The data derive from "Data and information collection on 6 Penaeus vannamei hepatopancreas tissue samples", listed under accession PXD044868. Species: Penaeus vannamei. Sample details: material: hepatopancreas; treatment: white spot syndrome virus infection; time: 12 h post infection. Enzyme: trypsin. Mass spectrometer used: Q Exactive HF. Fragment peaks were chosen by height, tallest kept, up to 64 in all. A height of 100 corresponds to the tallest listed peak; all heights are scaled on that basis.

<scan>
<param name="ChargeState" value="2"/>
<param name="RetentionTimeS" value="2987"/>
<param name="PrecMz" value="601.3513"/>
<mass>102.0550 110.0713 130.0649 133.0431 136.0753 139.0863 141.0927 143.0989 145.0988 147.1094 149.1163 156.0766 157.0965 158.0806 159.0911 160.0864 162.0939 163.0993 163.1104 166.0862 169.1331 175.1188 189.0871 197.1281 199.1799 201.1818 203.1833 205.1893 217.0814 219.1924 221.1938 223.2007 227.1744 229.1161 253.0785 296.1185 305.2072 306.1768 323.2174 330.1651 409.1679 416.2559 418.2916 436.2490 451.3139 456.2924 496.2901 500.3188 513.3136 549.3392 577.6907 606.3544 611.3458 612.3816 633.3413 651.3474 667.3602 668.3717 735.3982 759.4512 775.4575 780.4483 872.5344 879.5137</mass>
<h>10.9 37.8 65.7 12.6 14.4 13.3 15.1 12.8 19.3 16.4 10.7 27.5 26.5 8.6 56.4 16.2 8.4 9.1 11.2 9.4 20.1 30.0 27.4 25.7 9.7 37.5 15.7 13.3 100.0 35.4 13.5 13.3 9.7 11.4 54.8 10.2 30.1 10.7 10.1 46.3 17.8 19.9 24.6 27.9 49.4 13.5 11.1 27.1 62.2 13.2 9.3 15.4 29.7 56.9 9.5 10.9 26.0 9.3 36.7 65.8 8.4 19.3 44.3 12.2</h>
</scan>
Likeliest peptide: SEILFVGPLAR
Assignment confidence: 99%
PTMs: none
Bonds covered: 7 of 10
Species: Penaeus vannamei
Neutral mass: 1200.688 Da
Residues whose order the peaks leave open: S1-E2, P8-A10
Labelled peaks: 175.1188 y1 +R; 456.2924 y4 +PLA; 513.3136 y5 +G; 612.3816 y6 +V; 759.4512 y7 +F; 872.5344 y8 +L; 217.0814 b2 +SE; 330.1651 b3 +I; 496.2901 y5-17; 189.0871 a2; 102.0550 imm E